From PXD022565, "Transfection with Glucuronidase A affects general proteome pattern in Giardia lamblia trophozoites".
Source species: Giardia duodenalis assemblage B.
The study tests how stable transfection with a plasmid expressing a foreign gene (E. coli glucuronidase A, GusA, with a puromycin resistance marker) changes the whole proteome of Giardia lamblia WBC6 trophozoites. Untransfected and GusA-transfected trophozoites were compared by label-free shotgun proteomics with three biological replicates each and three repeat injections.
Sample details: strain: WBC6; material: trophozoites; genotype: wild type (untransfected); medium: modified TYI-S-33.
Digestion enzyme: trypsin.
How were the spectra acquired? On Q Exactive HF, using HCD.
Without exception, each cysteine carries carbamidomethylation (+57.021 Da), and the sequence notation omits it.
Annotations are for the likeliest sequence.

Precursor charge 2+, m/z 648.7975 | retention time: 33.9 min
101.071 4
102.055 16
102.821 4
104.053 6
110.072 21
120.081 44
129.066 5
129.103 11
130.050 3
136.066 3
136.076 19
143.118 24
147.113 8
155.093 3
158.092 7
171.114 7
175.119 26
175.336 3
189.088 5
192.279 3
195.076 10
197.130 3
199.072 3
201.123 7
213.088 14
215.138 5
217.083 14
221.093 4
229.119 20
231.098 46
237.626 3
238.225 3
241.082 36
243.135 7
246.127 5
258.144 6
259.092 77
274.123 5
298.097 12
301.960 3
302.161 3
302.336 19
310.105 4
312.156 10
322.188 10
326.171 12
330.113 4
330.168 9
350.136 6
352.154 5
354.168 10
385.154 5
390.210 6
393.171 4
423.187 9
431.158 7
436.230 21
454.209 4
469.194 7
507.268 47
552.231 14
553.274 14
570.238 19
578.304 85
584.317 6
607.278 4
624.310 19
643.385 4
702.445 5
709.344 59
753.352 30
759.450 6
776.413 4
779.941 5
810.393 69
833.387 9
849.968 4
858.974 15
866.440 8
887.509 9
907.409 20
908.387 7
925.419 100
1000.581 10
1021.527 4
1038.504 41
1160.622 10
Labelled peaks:
- 175.119: y1+
- 322.188: y2+
- 436.230: y3+
- 507.268: y4+
- 578.304: y5+
- 709.344: y6+
- 810.393: y7+
- 925.419: y8+
- 1038.504: y9+
- 259.092: b2+
- 158.092: y1-NH3+
- 907.409: y8-H2O+
- 908.387: y8-NH3+
- 454.209: y8-H2O++
- 241.082: b2-H2O+
- 354.168: b3-H2O+
- 469.194: b4-H2O+
- 570.238: b5-H2O+
- 102.055: a1+
- 231.098: a2+
- 189.088: internal-DT-CO
- 199.072: internal-DT-H2O
- 201.123: internal-ID-CO
- 215.138: internal-EI-CO
- 217.083: internal-DT
- 229.119: internal-ID
- 243.135: internal-EI
- 274.123: internal-MAA
- 312.156: internal-IDT-H2O
- 330.168: internal-IDT
- 104.053: imm M
- 120.081: imm F
Putative peptide: EEIDTMAANFR
Match probability: 99%
Other possibilities: -
Monoisotopic mass: 1295.5816 Da | Precursor mass error: -0.9 ppm | Matched intensity: 65% | Cleavages seen: 9 of 10 | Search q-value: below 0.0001 | Order not fixed by the main ion series: none